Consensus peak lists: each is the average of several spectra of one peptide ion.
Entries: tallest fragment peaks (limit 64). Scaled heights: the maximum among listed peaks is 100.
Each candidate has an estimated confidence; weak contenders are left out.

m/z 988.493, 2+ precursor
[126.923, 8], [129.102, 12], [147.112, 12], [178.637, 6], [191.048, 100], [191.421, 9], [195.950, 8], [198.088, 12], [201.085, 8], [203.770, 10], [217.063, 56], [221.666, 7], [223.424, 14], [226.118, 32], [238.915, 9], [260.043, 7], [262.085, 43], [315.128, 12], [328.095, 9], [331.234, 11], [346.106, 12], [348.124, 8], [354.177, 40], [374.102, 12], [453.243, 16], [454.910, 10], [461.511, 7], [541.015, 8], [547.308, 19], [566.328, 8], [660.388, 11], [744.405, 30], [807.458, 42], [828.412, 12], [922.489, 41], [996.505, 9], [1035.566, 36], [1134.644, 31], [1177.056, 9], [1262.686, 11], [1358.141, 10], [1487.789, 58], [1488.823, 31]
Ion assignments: 129.102 is y1-H2O, 147.112 is y1, 315.128 is int AEN, 331.234 is y3, 354.177 is int PQQ, 453.243 is y8-NH3 2+, 547.308 is y5, 566.328 is int PQQVL, 660.388 is y6, 744.405 is y13 2+, 807.458 is y7, 922.489 is y8, 1035.566 is y9, 1134.644 is y10, 1262.686 is y11, 1487.789 is y13
Top candidate: (+43.01)-MAENPQQVLDFLTDLAK
Est. probability: 0.99
Formula: C86H138N22O29S | Intensity explained: 46% | Backbone bonds with an ion: 10 of 16 | Protein match: Oligopeptidase A (prlC, P27298) | Location: 287-303 | Residues whose order the peaks leave open: M1-N4, P5-Q6, T13-D14, L15-A16

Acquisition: Sample origin: Escherichia coli. The method of fragmentation was HCD.